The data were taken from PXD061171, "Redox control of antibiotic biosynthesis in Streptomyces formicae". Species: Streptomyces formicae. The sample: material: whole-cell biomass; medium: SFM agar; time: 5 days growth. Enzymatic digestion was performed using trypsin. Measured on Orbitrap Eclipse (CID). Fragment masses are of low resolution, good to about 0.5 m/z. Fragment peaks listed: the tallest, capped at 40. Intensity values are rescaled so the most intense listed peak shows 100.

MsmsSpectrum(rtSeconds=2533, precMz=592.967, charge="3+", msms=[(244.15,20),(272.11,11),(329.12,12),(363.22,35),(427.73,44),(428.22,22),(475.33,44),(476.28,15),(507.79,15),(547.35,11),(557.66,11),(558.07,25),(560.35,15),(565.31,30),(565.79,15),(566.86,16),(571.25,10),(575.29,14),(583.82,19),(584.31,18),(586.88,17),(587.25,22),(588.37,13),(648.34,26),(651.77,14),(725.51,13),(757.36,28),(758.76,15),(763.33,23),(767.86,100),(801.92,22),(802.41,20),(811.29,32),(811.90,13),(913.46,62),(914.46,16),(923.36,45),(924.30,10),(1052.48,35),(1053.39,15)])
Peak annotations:
| m/z | ion |
|---|---|
| 363.22 | b4 2+ |
| 427.73 | b5 2+ |
| 475.33 | b2 |
| 476.28 | y4 |
| 507.79 | b6 2+ |
| 547.35 | y5 |
| 560.35 | a3 |
| 565.31 | b7 2+ |
| 648.34 | y6 |
| 651.77 | y11 2+ or b9 2+ |
| 725.51 | b4 |
| 763.33 | y7 |
| 801.92 | b12 2+ |
| 923.36 | y8 |
| 924.30 | y8 iso1 |
| 1052.48 | y9 |
| 1053.39 | y9 iso1 |
First choice: [TMTpro]-AVLHEC[Carbamidomethyl]DTATAER
Probability correct: 99%
Modified residues: a TMTpro tag on the N-terminus and carbamidomethylation on C6; Molecular formula: C67[13C]7H122N20[15N]2O26S; Calculated mass: 1775.8797 Da; Intensity explained: 44%; Source protein: Transcriptional regulator, TetR family (KY5_5943, A0A291QGX2); Order taken from the database: A1-V2, L3-H4, T10-E12